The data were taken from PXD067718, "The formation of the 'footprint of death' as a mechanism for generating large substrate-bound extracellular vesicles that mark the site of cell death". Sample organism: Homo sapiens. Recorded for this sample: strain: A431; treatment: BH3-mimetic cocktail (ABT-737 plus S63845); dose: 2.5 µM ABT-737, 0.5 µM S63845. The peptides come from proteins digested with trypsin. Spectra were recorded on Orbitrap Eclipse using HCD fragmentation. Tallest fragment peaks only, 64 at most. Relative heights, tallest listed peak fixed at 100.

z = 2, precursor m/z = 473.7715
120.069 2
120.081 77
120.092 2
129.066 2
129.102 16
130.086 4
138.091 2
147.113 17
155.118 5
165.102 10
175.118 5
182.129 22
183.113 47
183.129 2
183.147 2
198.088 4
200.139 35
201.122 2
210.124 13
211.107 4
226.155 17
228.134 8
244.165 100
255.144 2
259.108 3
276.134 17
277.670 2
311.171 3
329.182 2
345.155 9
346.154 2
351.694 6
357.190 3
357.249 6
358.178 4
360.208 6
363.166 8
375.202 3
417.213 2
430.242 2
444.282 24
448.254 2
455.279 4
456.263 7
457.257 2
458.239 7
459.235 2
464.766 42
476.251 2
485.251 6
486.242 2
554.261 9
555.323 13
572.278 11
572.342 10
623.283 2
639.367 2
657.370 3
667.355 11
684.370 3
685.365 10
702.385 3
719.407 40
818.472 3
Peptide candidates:
#1 QVFQSLPK | almost certain, 99%
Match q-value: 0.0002 | Protein's organism: Homo sapiens | Measured neutral mass: 945.528 Da | Residues whose order the peaks leave open: none
Peaks accounted for:
- 120.081: immonium F
- 129.102: y1-H2O
- 130.086: y1-NH3
- 147.113: y1
- 183.113: internal-SL-H2O
- 200.139: a2
- 201.122: internal-SL
- 210.124: b2-H2O
- 211.107: b2-NH3
- 226.155: y2-H2O
- 228.134: b2
- 244.165: y2
- 276.134: internal-FQ
- 277.670: y5-H2O^2
- 311.171: internal-QSL-H2O
- 329.182: internal-QSL
- 345.155: internal-FQS-H2O
- 351.694: y6-NH3^2
- 357.190: b3-H2O
- 357.249: y3
- 358.178: b3-NH3
- 360.208: y6^2
- 363.166: internal-FQS
- 375.202: b3
- 444.282: y4
- 464.766: precursor-H2O^2
- 476.251: internal-FQSL
- 485.251: b4-H2O
- 572.278: b5-H2O
- 572.342: y5
- 685.365: b6-H2O
- 702.385: y6-NH3
- 719.407: y6
- 818.472: y7